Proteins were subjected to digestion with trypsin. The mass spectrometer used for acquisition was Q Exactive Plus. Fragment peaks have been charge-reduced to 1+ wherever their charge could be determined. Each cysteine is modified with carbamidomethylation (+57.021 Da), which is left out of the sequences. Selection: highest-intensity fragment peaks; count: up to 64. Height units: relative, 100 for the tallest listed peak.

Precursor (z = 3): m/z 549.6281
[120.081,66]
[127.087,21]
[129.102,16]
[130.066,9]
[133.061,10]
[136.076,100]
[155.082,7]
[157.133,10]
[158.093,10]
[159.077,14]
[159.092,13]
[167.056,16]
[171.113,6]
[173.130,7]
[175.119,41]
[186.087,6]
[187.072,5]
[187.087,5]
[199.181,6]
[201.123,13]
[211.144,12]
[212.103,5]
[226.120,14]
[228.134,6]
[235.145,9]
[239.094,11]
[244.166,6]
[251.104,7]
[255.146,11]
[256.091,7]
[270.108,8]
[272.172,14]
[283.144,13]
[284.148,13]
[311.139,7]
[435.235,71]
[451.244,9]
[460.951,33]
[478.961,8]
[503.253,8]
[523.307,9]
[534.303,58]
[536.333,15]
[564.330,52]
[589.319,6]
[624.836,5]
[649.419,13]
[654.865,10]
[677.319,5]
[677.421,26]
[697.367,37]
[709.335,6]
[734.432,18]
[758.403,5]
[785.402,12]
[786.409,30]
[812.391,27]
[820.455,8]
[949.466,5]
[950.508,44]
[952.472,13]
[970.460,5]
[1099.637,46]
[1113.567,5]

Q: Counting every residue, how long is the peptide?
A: Its length is 13 residues.

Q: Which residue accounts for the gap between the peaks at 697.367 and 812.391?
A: The peaks are 115.024 apart, matching aspartate (D) with residue mass 115.027.

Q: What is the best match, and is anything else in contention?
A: RFFLLGTDYVYPR
Certainty: 0.99

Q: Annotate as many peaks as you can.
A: 120.081 (Imm-F) | 136.076 (Imm-Y) | 158.093 (y1-NH3) | 159.077 (internal GT) | 171.113 (internal LG) | 175.119 (y1) | 255.146 (y2-NH3) | 272.172 (y2) | 435.235 (y3) | 451.244 (b3) | 534.303 (y4) | 536.333 (a4) | 564.330 (b4) | 649.419 (a5) | 677.421 (b5) | 697.367 (y5) | 734.432 (b6) | 812.391 (y6) | 950.508 (b8) | 970.460 (y8) | 1113.567 (b9)

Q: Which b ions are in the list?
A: b3, b4, b5, b6, b8 and b9.

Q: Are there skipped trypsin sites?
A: 1 missed: after R1.

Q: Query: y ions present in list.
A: y1, y2, y3, y4, y5, y6 and y8.

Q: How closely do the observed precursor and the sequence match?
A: That is an error of +0.5 ppm, since the calculated m/z is 549.6278.